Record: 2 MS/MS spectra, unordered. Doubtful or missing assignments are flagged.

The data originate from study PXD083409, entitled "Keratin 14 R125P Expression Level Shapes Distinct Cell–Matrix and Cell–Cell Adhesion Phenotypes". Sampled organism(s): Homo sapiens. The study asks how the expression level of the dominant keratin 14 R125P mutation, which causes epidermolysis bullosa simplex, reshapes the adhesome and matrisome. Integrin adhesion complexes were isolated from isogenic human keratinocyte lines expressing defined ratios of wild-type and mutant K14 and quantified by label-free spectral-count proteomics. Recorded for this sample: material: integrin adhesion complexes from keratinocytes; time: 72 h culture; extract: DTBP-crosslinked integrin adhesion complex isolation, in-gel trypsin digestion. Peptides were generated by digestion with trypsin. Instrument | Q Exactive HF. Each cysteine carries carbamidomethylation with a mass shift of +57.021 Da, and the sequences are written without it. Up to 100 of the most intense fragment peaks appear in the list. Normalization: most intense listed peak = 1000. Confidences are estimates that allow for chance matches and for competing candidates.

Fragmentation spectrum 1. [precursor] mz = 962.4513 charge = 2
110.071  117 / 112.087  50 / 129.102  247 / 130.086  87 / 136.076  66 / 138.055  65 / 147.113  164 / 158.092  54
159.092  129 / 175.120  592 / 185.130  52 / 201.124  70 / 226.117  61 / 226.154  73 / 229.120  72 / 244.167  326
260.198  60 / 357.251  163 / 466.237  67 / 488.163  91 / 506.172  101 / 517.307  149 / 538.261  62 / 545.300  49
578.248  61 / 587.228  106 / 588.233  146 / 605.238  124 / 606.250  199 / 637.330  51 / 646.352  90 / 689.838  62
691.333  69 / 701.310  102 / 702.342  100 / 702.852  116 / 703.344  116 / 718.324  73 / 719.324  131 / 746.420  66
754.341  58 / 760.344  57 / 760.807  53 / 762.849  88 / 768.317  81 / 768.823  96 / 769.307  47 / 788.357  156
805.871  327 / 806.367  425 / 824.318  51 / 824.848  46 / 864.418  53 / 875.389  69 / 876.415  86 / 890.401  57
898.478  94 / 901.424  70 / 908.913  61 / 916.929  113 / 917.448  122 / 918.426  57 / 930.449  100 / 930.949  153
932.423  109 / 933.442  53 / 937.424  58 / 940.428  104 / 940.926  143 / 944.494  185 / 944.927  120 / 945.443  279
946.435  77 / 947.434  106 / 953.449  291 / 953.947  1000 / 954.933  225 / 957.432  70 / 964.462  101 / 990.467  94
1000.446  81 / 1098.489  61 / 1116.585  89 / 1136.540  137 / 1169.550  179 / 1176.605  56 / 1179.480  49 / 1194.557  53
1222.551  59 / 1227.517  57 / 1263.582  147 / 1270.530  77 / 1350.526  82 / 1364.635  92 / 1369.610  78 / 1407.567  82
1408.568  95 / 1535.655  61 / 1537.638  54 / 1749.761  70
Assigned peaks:
mz,ion
175.120,y1 +R
517.307,y4 +QLT
646.352,y5 +E
1136.540,y10
805.871,y14(2+)
185.130,b2 +LA
538.261,b5 +ESH
637.330,b6 +V
788.357,b7 +E(na)
875.389,b8 +S
946.435,b9 +A
1407.567,b13
1535.655,b14 +Q
768.317,b14(2+)
1749.761,b16 +LT
158.092,y1-17
1270.530,y11-17
1369.610,y12-17
918.426,a9
953.449,precursor-18(2+)
953.947,precursor-17(2+)
110.071,immonium H
112.087,immonium R-17
768.823,b14(2+) M+1
806.367,y14(2+) M+1
1408.568,b13 M+1
ID: LAESHVESASNMEQLTR + a sodium ion in place of a proton (+21.982 Da) (site open), 90%

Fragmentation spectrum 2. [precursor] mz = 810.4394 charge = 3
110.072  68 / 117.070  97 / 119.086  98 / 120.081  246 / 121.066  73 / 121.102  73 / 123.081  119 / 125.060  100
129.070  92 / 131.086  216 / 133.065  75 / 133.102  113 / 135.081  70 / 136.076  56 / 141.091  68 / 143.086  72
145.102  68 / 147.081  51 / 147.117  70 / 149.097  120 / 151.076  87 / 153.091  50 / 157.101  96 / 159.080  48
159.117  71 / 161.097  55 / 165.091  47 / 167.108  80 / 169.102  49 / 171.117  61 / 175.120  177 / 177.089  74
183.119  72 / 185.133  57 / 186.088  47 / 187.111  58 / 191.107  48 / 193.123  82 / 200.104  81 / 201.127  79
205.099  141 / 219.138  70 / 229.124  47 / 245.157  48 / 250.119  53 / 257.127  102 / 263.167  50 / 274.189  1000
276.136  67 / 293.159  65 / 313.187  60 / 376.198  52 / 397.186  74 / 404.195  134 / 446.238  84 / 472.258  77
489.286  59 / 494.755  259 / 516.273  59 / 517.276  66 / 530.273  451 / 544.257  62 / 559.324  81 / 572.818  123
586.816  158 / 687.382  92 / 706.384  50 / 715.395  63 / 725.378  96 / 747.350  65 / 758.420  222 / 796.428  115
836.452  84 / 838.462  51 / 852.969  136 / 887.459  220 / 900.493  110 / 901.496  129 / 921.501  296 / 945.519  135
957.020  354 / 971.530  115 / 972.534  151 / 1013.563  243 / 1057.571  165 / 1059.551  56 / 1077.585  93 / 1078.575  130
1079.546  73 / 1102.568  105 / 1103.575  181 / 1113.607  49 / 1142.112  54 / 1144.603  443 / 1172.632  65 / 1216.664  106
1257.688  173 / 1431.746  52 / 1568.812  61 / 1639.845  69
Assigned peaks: -
ID: unassigned